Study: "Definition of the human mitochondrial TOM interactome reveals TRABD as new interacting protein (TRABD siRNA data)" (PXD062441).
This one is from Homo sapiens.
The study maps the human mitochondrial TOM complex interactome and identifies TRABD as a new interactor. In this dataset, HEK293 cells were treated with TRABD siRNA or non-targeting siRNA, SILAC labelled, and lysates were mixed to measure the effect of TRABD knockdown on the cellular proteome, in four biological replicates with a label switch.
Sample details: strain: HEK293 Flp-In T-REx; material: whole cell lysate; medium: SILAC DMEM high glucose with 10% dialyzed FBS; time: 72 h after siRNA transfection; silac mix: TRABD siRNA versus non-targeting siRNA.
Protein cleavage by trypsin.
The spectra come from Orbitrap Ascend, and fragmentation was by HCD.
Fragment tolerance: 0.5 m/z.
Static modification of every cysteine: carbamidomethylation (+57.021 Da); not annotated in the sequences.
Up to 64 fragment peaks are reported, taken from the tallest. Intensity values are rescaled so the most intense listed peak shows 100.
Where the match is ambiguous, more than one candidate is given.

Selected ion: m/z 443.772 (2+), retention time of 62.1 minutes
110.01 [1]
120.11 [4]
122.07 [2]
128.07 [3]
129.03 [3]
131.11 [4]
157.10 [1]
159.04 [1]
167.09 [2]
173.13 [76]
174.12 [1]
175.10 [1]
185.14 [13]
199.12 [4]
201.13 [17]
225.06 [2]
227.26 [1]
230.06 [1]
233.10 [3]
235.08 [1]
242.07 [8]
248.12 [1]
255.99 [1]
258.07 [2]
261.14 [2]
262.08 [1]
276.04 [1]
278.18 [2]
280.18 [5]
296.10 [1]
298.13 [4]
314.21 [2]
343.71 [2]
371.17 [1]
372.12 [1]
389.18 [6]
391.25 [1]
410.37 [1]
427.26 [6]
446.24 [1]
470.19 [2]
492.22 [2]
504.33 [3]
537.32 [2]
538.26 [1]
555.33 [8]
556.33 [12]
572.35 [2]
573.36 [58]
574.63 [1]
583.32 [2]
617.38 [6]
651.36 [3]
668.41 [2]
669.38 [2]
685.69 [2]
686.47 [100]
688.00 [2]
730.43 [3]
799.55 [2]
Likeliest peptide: SLLQFLR[Label:13C(6)15N(4)]
Posterior probability: 99%
Formula: C35[13C]6H69N7[15N]4O10; Explained intensity: 76%; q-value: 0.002; Order not fixed by the main ion series: S1-L2, Q4-F5
Fragment annotation:
- 686.47: y5
- 173.13: a2
- 573.36: y4
- 201.13: b2
- 185.14: y1
- 556.33: y4-NH3
- 555.33: y4-H2O
- 427.26: y3-H2O
- 280.18: y2-H2O
- 298.13: y2
- 120.11: immonium F
- 668.41: y5-H2O
- 343.71: y5++